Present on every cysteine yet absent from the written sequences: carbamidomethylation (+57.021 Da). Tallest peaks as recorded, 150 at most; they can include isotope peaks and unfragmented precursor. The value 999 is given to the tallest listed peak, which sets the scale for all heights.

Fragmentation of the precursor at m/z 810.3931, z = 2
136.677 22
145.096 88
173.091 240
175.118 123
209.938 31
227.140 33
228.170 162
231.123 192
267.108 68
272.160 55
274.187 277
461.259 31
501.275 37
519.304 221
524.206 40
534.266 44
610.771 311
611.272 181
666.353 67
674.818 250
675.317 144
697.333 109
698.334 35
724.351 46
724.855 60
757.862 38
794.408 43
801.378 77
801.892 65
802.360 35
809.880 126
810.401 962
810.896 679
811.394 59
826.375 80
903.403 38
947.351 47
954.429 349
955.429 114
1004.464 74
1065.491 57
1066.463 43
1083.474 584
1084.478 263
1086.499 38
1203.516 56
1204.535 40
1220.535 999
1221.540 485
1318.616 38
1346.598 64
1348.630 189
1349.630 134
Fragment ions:
| m/z | ion |
|---|---|
| 175.12 | y1 |
| 274.19 | y2 |
| 534.27 | y4 |
| 697.33 | y5 |
| 826.38 | y6 |
| 954.43 | y7 |
| 1083.47 | y8 |
| 1220.54 | y9 |
| 610.77 | y9++ |
| 1348.63 | y10 |
| 674.82 | y10++ |
| 724.35 | y11++ |
| 173.09 | b2 |
| 272.16 | b3 |
| 666.35 | b6 |
| 794.41 | b7 |
| 1346.60 | b11 |
| 1203.52 | y9-NH3 |
| 519.30 | b5-H2O |
| 145.10 | a2 |
| 228.17 | int VK |
| 267.11 | int HE |
| 524.21 | int HEQE |
| 611.27 | y9++ isotope |
| 675.32 | y10++ isotope |
| 698.33 | y5 isotope |
| 724.86 | y11++ isotope |
| 955.43 | y7 isotope |
| 1084.48 | y8 isotope |
| 1221.54 | y9 isotope |
| 1349.63 | y10 isotope |
Best candidate: TAVKHEQEYMEVR
Confidence: 99%
Elemental formula: C69H110N20O23S
Mass error: -3.5 ppm
Matched intensity: 68%
Protein: Transmembrane emp24 domain-containing protein 2 (TMED2, Q15363)
Residues: 142-154
Taxon: Homo sapiens
Observed mass: 1618.772 Da
Residues whose order the peaks leave open: T1-A2, M10-E11

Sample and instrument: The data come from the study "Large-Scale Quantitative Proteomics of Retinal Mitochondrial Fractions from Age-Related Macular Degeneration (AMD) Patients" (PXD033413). Derived from Homo sapiens. Sample conditions: material: retinal pigment epithelium, organelle-enriched fraction; clinical group: early AMD (Minnesota Grading System stage 2). The proteins had been digested by trypsin. The measurements were made on Orbitrap Fusion Lumos.